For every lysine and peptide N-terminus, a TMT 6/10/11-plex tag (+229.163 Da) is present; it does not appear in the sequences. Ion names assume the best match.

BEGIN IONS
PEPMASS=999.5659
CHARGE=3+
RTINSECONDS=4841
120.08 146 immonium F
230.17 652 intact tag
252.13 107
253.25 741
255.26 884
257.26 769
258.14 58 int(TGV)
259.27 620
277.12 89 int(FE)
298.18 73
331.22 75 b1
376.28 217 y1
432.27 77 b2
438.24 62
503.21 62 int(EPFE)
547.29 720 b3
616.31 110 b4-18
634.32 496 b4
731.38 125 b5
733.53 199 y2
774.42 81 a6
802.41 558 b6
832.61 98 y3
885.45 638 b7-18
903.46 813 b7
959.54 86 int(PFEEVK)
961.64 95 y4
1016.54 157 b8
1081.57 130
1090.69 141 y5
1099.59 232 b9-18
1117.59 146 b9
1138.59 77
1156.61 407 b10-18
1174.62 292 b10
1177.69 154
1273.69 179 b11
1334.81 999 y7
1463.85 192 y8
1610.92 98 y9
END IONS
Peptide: TTDSPATLTGVIFEPFEEVKK (confident, 99%)
Chemical formula: C129[13C]12H225N26[15N]3O41
Theoretical neutral mass: 2995.6726 Da
Error: +1.1 ppm
Intensity explained: 69%
Backbone bonds with an ion: 19 of 20
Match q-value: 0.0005
Observed mass: 2995.676 Da
Peptide ends: one end was not made by the enzyme
Order not fixed by the main ion series: P15-F16

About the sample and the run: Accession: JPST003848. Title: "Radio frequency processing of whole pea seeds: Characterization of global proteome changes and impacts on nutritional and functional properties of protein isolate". The sample comes from Lathyrus oleraceus subsp. oleraceus. Conditions of this sample: material: seed protein isolate. The enzyme used for digestion was trypsin. The spectra were recorded on Q Exactive.